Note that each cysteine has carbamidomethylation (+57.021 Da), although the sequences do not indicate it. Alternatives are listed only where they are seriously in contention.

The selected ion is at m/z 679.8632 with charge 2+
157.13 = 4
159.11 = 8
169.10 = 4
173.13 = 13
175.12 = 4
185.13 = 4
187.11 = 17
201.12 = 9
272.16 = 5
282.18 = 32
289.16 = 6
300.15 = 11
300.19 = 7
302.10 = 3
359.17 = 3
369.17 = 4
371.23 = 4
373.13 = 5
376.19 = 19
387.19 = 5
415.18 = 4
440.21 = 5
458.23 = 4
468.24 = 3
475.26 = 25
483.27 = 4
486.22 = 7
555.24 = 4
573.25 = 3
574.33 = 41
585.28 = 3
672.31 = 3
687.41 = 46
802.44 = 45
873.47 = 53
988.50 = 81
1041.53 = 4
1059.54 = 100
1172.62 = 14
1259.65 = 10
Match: VSIADADIVVSGGR, 99%
Molecular formula: C57H99N17O21
Error: -6.1 ppm
Share of listed intensity explained: 95%
Bonds covered: 12 of 13
From protein: Electron transfer flavoprotein, alpha subunit (Fjoh_1473, A5FJW0)
Order taken from the database: none
What each peak is:
mz,ion
157.13,int IA-CO
159.11,a2
169.10,b2-H2O
173.13,int SI-CO
175.12,y1
185.13,int IA
187.11,b2
201.12,int SI
272.16,int SIA
282.18,b3-H2O
289.16,y3
300.15,int IAD
300.19,b3
302.10,int DAD
359.17,y4-NH3
371.23,b4
373.13,int ADAD
376.19,y4
387.19,int SIAD
415.18,int DADI
468.24,b5-H2O
475.26,y5
574.33,y6
672.31,b7
687.41,y7
802.44,y8
873.47,y9
988.50,y10
1041.53,y11-H2O
1059.54,y11
1172.62,y12
1259.65,y13

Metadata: Species of origin: Flavobacterium johnsoniae UW101. The protein sample was treated with trypsin for digestion. The mass spectrometer used for acquisition was Orbitrap Fusion Lumos.